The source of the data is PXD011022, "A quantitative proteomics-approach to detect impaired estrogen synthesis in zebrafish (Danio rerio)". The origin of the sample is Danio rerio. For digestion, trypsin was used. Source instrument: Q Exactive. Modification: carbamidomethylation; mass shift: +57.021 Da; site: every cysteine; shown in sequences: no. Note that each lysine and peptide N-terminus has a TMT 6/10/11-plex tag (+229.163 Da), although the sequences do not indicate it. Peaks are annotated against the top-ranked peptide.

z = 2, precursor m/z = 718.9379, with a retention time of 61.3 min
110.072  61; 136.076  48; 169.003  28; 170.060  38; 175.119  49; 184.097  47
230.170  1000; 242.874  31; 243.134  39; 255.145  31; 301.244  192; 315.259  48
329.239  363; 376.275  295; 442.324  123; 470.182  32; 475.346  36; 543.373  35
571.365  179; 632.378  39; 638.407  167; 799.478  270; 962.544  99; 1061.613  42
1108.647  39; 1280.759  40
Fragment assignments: 376.275 [y1 +K], 475.346 [y2 +V], 638.407 [y3 +Y], 1108.647 [y7], 329.239 [b1 +V], 442.324 [b2 +L], 571.365 [b3 +E], 799.478 [b5 +LD], 962.544 [b6 +Y], 1061.613 [b7 +V], 301.244 [a1], 543.373 [a3], 243.134 [internal LE], 136.076 [Y immonium], 230.170 [cleaved tag]
Best hit: VLELDYVK
Chance of being right: 99%
Other candidates: none in contention
Modifications: only the fixed ones
Calculated monoisotopic mass: 1435.8692 Da
Precursor mass error: -5.5 ppm
Explained intensity: 87%
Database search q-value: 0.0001
Protein: Protein phosphatase 2 (Formerly 2A), regulatory subunit A, beta isoform (ppp2r1bb, Q642H5)
Stretches of unproven order: L4-D5